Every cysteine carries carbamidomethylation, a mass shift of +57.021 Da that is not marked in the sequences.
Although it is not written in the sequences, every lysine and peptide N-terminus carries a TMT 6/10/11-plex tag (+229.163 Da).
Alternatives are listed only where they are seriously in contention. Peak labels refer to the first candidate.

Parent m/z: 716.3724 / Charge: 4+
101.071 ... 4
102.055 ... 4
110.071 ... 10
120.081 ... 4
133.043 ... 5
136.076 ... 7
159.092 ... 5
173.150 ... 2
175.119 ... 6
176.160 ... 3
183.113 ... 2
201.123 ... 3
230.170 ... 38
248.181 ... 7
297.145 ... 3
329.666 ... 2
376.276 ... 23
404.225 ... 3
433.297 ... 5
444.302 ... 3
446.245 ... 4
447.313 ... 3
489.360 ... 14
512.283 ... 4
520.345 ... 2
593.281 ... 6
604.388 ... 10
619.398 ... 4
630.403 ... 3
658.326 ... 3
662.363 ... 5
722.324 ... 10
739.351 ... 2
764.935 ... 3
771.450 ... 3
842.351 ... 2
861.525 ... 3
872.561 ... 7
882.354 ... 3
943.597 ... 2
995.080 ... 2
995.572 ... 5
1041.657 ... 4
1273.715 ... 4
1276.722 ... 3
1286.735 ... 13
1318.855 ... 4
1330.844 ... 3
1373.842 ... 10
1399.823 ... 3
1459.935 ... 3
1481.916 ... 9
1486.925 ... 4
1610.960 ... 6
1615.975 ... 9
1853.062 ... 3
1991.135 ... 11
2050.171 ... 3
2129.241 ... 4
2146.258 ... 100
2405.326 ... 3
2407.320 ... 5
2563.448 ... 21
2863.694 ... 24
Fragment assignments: [(376.28, "y1"), (489.36, "y2"), (604.39, "y3"), (1318.86, "y7"), (1481.92, "y8"), (1610.96, "y9"), (1853.06, "y11"), (446.25, "b2"), (593.28, "b3"), (722.32, "b4"), (882.35, "b5"), (658.33, "b4-CH4SO"), (101.07, "immonium Q"), (102.06, "immonium E"), (133.04, "immonium C(cam)"), (136.08, "immonium Y"), (230.17, "cleaved tag")]
First choice: SEM(ox)ECQNQEYKMLLDIK (prob. 0.99)
PTMs: oxidation on M3 | Molecular formula: C114[13C]12H207N26[15N]3O39S3 | Calculated monoisotopic mass: 2861.4582 Da | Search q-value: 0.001 | Protein match: Keratin, type I cytoskeletal 13 (KRT13, P13646) | Precursor neutral mass: 2861.460 Da

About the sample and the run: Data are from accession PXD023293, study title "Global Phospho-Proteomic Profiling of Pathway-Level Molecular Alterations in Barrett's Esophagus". The sample material stems from Homo sapiens. Sample details: material: esophageal biopsy; multiplexed: Barrett's esophagus, paired adjacent normal and non-Barrett's control biopsies. Protein cleavage by trypsin. For these measurements the instrument was Q Exactive HF-X. Multiply charged fragments may be listed at their singly charged m/z, since the data were charge-deconvoluted.